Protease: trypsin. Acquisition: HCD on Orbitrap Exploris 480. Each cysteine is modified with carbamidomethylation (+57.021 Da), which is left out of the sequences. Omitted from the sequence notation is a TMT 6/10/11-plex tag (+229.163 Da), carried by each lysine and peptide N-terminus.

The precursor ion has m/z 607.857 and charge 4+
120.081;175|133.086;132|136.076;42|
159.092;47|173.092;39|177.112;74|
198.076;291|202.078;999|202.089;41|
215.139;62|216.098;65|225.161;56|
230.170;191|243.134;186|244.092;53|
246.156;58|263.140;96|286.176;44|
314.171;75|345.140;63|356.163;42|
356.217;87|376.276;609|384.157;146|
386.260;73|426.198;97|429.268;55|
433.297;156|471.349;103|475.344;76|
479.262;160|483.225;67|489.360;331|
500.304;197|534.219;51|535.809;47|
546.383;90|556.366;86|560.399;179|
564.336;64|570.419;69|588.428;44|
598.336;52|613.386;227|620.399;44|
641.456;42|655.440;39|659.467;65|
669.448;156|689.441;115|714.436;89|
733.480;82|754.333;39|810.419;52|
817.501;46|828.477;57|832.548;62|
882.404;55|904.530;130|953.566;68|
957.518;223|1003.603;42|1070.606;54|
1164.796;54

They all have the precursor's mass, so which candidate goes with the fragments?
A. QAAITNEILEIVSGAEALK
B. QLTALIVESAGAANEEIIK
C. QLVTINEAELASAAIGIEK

Result: A, QAAITNEILEIVSGAEALK.

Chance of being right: 99%
Assigned peaks: 376.276 = y1+, 489.360 = y2+, 560.399 = y3+, 689.441 = y4+, 817.501 = y6+, 904.530 = y7+, 1003.603 = y8+, 429.268 = b2+, 500.304 = b3+, 613.386 = b4+, 714.436 = b5+, 828.477 = b6+, 957.518 = b7+, 1070.606 = b8+, 471.349 = y2-H2O+, 216.098 = SGA internal, 286.176 = AIT internal, 314.171 = EAL internal, 345.140 = TNE internal, 356.217 = EIL internal, 230.170 = intact tag